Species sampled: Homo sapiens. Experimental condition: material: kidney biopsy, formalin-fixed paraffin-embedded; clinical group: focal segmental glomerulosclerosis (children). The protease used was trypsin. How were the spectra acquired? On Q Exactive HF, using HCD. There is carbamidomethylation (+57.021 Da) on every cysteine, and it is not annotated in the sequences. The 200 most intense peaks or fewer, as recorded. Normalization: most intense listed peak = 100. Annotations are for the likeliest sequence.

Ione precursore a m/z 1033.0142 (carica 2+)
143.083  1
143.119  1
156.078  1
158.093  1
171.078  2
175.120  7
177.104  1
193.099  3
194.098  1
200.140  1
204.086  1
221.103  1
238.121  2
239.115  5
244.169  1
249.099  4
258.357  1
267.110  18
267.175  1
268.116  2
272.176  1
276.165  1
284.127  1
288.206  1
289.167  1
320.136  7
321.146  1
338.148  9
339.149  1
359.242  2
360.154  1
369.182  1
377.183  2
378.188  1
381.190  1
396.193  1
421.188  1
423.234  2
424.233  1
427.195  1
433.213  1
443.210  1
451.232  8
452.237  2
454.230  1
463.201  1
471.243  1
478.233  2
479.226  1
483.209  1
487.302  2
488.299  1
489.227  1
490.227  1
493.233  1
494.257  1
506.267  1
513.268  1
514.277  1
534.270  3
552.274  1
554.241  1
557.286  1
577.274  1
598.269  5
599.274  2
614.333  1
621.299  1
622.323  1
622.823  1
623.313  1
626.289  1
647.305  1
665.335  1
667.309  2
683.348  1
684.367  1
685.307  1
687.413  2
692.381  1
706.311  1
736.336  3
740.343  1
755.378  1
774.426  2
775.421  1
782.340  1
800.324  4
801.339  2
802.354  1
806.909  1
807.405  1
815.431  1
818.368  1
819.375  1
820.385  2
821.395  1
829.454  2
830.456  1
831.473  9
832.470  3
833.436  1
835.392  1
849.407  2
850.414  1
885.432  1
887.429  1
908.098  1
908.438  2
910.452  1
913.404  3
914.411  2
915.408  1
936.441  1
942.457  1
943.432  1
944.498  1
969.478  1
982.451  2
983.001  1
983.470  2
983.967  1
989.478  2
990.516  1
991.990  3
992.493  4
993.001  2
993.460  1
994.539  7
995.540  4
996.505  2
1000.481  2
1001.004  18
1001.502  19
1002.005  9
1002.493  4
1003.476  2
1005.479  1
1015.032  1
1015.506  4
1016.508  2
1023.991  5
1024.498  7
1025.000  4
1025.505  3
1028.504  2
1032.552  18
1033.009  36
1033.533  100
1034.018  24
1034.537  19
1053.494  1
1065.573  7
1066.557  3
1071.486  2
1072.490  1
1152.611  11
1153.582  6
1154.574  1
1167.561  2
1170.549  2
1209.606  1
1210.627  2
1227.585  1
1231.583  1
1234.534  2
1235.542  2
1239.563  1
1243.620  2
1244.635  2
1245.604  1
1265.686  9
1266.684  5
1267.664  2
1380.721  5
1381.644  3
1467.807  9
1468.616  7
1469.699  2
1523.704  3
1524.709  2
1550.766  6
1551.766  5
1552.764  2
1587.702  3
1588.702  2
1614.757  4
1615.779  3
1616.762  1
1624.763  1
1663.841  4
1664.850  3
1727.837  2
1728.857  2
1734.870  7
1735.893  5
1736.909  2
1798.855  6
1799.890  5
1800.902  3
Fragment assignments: 1033.009: precursor++, 1001.502: precursor-CH4SO++ isotope, 267.110: b2, 1001.004: precursor-CH4SO++, 1152.611: y11, 338.148: b3, 1002.005: precursor-CH4SO++ 2nd isotope, 831.473: y8, 1265.686: y12, 451.232: b4, 1024.498: precursor-H2O++ isotope, 175.120: y1, 1065.573: y10, 320.136: b3-H2O, 994.539: y9, 1023.991: precursor-H2O++, 1380.721: y13, 239.115: a2, 1266.684: y12 isotope, 598.269: b5, 800.324: b7, 249.099: b2-H2O, 995.540: y9 isotope, 1025.000: precursor-H2O++ 2nd isotope, 913.404: b8, 534.270: b5-CH4SO, 1025.505: precursor-H2O++ 3rd isotope, 832.470: y8 isotope, 423.234: a4, 268.116: b2 isotope, 1071.486: b10, 487.302: y4, 452.237: b4 isotope, 359.242: y3, 1234.534: b11, 914.411: b8 isotope, 982.451: b9-H2O, 1235.542: b11 isotope, 687.413: y6, 599.274: b5 isotope, 1170.549: b11-CH4SO, 1072.490: b10 isotope, 288.206: y2, 339.149: b3 isotope, 685.307: b6, 621.299: b6-CH4SO, 936.441: b9-CH4SO, 915.408: b8 2nd isotope, 158.093: y1-NH3
Matches:
* HEALM(+15.99)SDLSAYGSSIQALR, 0.99
PTMs: oxidation on M5; Theoretical neutral mass: 2063.9946 Da; Mass error: +9.3 ppm; Share of listed intensity explained: 39%; Cleavages seen: 15 of 18; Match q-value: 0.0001; Source protein: Spectrin alpha chain, non-erythrocytic 1 (SPTAN1, Q13813); Protein positions: 932-950; Taxon: Homo sapiens; Observed mass: 2064.014 Da